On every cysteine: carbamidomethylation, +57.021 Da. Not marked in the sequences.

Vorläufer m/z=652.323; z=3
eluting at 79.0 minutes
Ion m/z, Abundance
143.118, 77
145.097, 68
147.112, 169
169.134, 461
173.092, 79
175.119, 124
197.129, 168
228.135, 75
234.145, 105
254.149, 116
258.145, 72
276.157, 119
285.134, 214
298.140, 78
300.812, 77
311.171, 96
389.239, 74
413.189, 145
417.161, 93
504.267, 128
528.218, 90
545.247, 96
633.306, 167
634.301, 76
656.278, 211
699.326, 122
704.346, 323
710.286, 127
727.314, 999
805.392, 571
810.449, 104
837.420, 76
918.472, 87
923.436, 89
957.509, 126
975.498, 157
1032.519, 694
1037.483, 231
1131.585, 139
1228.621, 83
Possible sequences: {"FHQDQAPVGGLTAEDIEK": 0.99}
Mods: none; Chemical formula: C85H131N23O30; Monoisotopic mass: 1953.9432 Da; Share of listed intensity explained: 84%; Backbone bonds with an ion: 16 of 17; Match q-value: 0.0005; Taxon: Rattus norvegicus
Labelled peaks:
145.097	internal-TA-CO
147.112	y1
169.134	internal-PV-CO
173.092	internal-TA
197.129	internal-PV
228.135	internal-GGL
254.149	internal-PVG
258.145	y2-H2O
276.157	y2
285.134	b2
311.171	internal-PVGG
389.239	y3
413.189	b3
417.161	internal-TAED
504.267	y4
528.218	b4
633.306	y5
656.278	b5
704.346	y6
710.286	b6-NH3
727.314	b6
805.392	y7
918.472	y8
923.436	b8
975.498	y9
1032.519	y10
1037.483	b10
1131.585	y11

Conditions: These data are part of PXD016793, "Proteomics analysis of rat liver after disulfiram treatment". Species of origin: Rattus norvegicus. Sample details: strain: Sprague-Dawley; material: liver; treatment: disulfiram; dose: 100 mg/kg body weight; medium: standard diet; time: 12 weeks. Proteolytic enzyme: trypsin. Acquisition: HCD on Q Exactive.